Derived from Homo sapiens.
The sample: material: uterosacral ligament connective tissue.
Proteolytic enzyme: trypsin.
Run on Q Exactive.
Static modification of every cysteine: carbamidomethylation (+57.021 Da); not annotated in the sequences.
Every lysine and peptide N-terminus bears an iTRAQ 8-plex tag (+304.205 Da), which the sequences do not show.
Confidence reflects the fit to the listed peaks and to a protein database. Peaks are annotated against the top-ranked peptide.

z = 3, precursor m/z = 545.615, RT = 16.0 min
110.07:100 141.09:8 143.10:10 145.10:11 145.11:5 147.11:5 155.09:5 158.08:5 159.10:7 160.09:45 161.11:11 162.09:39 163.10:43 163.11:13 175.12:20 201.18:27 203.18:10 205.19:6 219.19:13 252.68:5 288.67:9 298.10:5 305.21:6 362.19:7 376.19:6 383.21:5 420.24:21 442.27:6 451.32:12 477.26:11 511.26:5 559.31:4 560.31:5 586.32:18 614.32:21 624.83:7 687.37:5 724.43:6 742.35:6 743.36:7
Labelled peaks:
mz,ion
110.07,imm(H)
305.21,whole tag
376.19,b4++
420.24,b1
451.32,y1
477.26,b2
511.26,y5++
586.32,a3
614.32,b3
724.43,y3
Call: DGHHCCLK
Certainty: confident, 98%
Other candidates: -
Modified residues: only the fixed ones
Calculated monoisotopic mass: 1633.8278 Da
Bond coverage: 6 of 7
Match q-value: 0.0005
Neutral mass: 1633.823 Da
Order not fixed by the main ion series: C6-L7